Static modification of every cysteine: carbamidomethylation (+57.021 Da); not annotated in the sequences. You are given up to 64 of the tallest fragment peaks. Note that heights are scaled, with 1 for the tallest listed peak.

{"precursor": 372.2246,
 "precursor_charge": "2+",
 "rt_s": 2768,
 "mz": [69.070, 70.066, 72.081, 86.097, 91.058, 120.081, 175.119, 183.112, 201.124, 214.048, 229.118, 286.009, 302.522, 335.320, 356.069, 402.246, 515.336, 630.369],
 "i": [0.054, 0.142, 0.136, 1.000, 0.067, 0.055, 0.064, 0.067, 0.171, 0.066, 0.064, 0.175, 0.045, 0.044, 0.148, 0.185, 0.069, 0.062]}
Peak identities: 175.119: y1; 402.246: y4; 515.336: y5; 630.369: y6; 229.118: b2; 201.124: a2; 86.097: imm L/I
Matches:
1. IDLGLGR (prob. 0.80)
2. IDLGIGR (prob. 0.15)
I/L variants: identical fragment masses.

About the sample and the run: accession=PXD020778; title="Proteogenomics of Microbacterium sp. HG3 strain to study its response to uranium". Material from Microbacterium sp. was analysed. Conditions of this sample: strain: HG3. Digestion was done with trypsin. Recorded on Q Exactive HF.